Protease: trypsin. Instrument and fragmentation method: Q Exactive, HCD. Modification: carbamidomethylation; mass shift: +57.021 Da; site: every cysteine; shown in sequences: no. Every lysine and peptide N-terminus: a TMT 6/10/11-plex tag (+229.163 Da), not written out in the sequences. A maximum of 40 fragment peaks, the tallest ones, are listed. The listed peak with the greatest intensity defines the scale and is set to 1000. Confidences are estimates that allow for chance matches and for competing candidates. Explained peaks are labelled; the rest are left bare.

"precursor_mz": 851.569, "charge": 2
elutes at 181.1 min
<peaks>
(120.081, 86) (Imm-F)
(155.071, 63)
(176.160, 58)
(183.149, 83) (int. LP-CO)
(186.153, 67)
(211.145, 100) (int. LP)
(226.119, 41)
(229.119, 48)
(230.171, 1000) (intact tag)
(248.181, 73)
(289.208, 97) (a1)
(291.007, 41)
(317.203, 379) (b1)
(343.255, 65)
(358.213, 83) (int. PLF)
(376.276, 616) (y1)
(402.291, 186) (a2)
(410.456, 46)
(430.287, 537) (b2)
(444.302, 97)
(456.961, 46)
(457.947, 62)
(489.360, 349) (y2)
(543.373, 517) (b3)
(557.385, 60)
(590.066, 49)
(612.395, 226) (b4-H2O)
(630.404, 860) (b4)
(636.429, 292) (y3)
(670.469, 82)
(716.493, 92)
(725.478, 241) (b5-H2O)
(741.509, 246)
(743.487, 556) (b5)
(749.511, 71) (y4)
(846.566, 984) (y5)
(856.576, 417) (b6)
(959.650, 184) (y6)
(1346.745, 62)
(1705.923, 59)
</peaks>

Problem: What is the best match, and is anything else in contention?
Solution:
1) SLLSLLPLFLK, near certain

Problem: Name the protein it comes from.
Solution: WD repeat- and FYVE domain-containing protein 4 (WDFY4, Q6ZS81), residues 68 to 78.

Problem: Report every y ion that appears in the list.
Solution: y1, y2, y3, y4, y5 and y6.

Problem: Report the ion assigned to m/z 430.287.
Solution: The ion observed at m/z 430.287 is b2. It represents the first 2 residues (SL), charge 1+.

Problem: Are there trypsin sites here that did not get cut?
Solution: Count: 0.